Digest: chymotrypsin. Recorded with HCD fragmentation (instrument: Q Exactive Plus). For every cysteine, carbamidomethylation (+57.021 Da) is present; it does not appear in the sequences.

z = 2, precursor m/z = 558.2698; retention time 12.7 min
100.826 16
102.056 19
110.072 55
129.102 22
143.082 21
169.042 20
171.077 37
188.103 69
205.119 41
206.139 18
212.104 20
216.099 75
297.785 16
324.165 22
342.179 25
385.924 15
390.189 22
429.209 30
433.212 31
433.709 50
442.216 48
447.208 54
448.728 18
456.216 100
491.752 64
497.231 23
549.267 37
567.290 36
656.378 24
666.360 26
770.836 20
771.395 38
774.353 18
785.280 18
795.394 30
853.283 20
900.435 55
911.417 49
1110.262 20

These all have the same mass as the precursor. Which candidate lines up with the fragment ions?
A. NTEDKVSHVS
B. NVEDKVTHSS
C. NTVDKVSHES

Option A: NTEDKVSHVS. Number of matched b and y ions: 10 for A, 0 for B and 2 for C.

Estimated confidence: confident
Annotation: 456.22 is b8++, 216.10 is b2, 188.10 is a2, 110.07 is immonium H, 900.44 is y8, 447.21 is b8-H2O++, 911.42 is b8, 442.22 is y8-NH3++, 205.12 is y2, 771.40 is y7, 549.27 is prec-H2O++, 429.21 is y4, 342.18 is y3, 656.38 is y6, 497.23 is b9-NH3++, 324.17 is y3-H2O, 102.06 is immonium E, 774.35 is b7